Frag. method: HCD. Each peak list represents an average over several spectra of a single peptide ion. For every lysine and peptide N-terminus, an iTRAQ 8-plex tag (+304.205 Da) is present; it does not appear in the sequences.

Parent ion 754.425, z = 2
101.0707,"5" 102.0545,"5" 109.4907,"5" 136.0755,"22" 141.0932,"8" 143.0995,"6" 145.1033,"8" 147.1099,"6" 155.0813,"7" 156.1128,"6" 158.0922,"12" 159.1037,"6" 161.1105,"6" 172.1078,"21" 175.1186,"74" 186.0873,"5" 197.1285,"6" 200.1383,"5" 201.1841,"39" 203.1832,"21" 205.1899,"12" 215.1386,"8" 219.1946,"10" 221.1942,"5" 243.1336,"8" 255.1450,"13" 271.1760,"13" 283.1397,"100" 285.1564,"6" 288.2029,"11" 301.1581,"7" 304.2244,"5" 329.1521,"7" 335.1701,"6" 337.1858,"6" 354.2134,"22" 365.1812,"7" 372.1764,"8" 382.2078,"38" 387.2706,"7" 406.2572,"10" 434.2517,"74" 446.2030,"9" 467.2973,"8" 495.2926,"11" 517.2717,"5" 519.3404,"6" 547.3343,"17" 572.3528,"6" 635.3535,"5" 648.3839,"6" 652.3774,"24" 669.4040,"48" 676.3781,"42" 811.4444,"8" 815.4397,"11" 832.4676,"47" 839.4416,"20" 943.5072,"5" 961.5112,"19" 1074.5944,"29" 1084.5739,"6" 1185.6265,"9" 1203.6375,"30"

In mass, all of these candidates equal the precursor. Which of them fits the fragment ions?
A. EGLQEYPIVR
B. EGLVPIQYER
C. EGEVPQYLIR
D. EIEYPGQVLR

EIEYPGQVLR, listed as D. b and y ions with a match: 4 for A, 3 for B, 4 for C and 12 for D.

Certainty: almost certain
Marked peaks: 101.0707 [imm Q], 102.0545 [imm E], 136.0755 [imm Y], 155.0813 [int(PG)], 158.0922 [y_1-17], 175.1186 [y_1], 186.0873 [int(GQ)], 215.1386 [int(IE-28)], 243.1336 [int(IE)], 271.1760 [y_2-17], 283.1397 [int(PGQ)], 285.1564 [int(GQV)], 288.2029 [y_2], 382.2078 [int(PGQV)], 387.2706 [y_3], 406.2572 [a_1], 434.2517 [b_1], 446.2030 [int(YPGQ)], 495.2926 [int(PGQVL)], 519.3404 [a_2], 547.3343 [b_2], 572.3528 [y_5], 648.3839 [a_3], 652.3774 [y_6-17], 669.4040 [y_6], 676.3781 [b_3], 811.4444 [a_4], 815.4397 [y_7-17], 832.4676 [y_7], 839.4416 [b_4], 943.5072 [y_8-18], 961.5112 [y_8], 1074.5944 [y_9]